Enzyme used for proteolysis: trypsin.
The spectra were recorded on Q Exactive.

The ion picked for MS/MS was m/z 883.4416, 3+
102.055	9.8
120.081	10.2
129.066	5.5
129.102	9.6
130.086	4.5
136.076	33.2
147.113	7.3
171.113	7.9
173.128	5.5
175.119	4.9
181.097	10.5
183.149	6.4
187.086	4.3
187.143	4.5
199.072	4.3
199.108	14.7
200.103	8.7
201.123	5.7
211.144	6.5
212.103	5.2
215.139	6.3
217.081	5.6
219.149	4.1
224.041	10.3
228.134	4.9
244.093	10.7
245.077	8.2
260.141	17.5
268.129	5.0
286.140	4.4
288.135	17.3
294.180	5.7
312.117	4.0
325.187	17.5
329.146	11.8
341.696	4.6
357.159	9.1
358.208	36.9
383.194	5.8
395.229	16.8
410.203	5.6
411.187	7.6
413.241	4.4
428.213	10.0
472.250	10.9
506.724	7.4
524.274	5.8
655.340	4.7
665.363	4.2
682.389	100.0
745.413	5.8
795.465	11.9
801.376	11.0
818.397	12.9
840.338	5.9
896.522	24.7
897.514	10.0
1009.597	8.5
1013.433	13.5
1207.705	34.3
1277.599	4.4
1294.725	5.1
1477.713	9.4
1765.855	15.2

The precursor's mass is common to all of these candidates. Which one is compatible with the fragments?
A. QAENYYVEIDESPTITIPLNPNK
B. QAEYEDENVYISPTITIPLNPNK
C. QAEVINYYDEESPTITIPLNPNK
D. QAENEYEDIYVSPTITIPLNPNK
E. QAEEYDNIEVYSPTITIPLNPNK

C

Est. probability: 99%
Fragment matches: 682.389 (y(6)), 358.208 (y(3)), 1207.705 (y(11)), 136.076 (imm(Y)), 896.522 (y(8)), 325.187 (internal-PLN), 199.108 (internal-PT), 818.397 (b(7)), 795.465 (y(7)), 329.146 (b(3)), 801.376 (b(7)-17), 472.250 (y(4)), 181.097 (internal-PT-18), 428.213 (b(4)), 102.055 (imm(E)), 129.102 (y(1)-18), 200.103 (b(2)), 1009.597 (y(9)), 245.077 (internal-DE), 171.113 (internal-PT-28), 411.187 (b(4)-17), 147.113 (y(1)), 211.144 (internal-IP), 183.149 (internal-IP-28), 215.139 (internal-TI), 524.274 (b(5)-17), 217.081 (internal-ES), 410.203 (b(4)-18), 212.103 (internal-NP), 1294.725 (y(12)), 268.129 (internal-SPT-18), 228.134 (internal-IN), 655.340 (b(6)), 341.696 (y(6)^2+), 130.086 (y(1)-17), 187.143 (internal-TI-28), 286.140 (internal-SPT), 413.241 (internal-AEVI), 199.072 (internal-ES-18), 665.363 (y(6)-17), 312.117 (b(3)-17)